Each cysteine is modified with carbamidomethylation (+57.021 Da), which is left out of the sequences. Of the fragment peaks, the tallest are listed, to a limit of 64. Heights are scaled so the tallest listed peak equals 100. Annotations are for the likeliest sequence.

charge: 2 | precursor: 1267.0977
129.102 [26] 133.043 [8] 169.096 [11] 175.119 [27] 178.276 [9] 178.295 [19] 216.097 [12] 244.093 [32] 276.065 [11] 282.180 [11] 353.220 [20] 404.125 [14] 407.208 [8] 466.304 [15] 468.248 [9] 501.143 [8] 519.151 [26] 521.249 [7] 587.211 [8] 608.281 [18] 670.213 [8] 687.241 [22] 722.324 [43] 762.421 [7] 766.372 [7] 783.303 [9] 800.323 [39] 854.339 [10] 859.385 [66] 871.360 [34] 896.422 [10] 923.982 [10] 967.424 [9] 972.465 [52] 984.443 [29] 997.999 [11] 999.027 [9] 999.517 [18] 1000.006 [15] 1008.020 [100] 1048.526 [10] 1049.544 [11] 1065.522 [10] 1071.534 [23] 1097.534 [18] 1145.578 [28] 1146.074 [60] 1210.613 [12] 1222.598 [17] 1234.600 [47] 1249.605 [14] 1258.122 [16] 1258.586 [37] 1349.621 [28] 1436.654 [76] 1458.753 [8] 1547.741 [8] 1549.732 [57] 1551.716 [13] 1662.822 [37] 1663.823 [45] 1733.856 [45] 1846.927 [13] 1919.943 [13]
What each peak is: y1 (175.119) | y3 (407.208) | y4 (521.249) | y5 (608.281) | y6 (722.324) | y7 (859.385) | y8 (972.465) | y9 (1071.534) | y10 (1234.600) | y11 (1349.621) | y12 (1436.654) | y13 (1549.732) | y14 (1662.822) | y15 (1733.856) | y16 (1846.927) | y16(2+) (923.982) | y18(2+) (1008.020) | y19(2+) (1065.522) | b2 (244.093) | b3 (404.125) | b4 (519.151) | b6 (687.241) | b7 (800.323) | b8 (871.360) | b9 (984.443) | b10 (1097.534) | y13-H2O(2+) (766.372) | y18-H2O(2+) (999.027) | y18-NH3(2+) (999.517) | b4-H2O (501.143) | b6-NH3 (670.213) | b7-NH3 (783.303) | b8-NH3 (854.339) | b9-NH3 (967.424) | a2 (216.097) | precursor-NH3(2+) (1258.586) | int. PA (169.096) | int. CD (276.065) | int. PAL (282.180) | int. PALA (353.220) | int. PALAL (466.304) | imm C(cam) (133.043) | y14 isotope (1663.823)
Ranked matches:
1. NECDPALALLSDYVLHNSNTMR (almost certain)
Precursor error: +2.8 ppm
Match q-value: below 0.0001
Taxon: Mus musculus
Observed mass: 2532.181 Da
Residues whose order the peaks leave open: N1-E2, P5-A6, T20-M21

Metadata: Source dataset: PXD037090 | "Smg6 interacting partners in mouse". Sampled organism(s): Mus musculus. Experimental condition: material: chromatoid body from testis; genotype: control (Smg6 floxed, Ngn3-Cre negative); extract: DDX4 immunoprecipitation (chromatoid body isolation). The digestion used trypsin. The measurements used LTQ Orbitrap Elite as the mass spectrometer and HCD for fragmentation.